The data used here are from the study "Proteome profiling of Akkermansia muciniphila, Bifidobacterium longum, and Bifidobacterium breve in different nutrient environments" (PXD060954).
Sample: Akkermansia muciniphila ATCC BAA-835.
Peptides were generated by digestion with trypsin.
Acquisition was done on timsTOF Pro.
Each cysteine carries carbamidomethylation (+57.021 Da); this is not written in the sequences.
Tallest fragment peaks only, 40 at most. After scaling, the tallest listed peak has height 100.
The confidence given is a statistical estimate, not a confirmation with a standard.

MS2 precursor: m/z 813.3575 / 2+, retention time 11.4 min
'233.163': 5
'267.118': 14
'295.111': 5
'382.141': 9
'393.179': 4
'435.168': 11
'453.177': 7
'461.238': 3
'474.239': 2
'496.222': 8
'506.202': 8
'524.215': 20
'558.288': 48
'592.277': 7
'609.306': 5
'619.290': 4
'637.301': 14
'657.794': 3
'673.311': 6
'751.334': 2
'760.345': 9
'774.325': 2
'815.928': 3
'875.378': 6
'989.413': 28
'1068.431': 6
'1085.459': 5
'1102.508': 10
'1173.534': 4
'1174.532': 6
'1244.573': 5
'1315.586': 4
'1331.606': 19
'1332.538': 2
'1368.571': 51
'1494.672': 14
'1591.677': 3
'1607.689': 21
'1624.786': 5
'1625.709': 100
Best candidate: MYSAALNDSDPGQEK
Match confidence: near certain, 99%
Mods: none
Formula: C67H104N18O27S
Precursor mass error: -2.1 ppm
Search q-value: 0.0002
From protein: Ankyrin (Amuc_0418, B2UNE4)
Species: Akkermansia muciniphila
Observed mass: 1624.700 Da
Cleavage: one end was not made by the enzyme
Order not shown by the fragments: G12-K15
Identified fragments: y4 (461.238), y5 (558.288), y6 (673.311), y7 (760.345), y8 (875.378), y9 (989.413), y10 (1102.508), y11 (1173.534), y12 (1244.573), y13 (1331.606), y14 (1494.672), b2 (295.111), b3 (382.141), b4 (453.177), b5 (524.215), b6 (637.301), b7 (751.334), b10 (1068.431), y10-NH3 (1085.459), y13-NH3++ (657.794), b4-H2O (435.168), b5-H2O (506.202), b6-H2O (619.290), b13-H2O (1332.538), a2 (267.118), a5 (496.222), a6 (609.306), prec (1625.709), YSAA internal (393.179)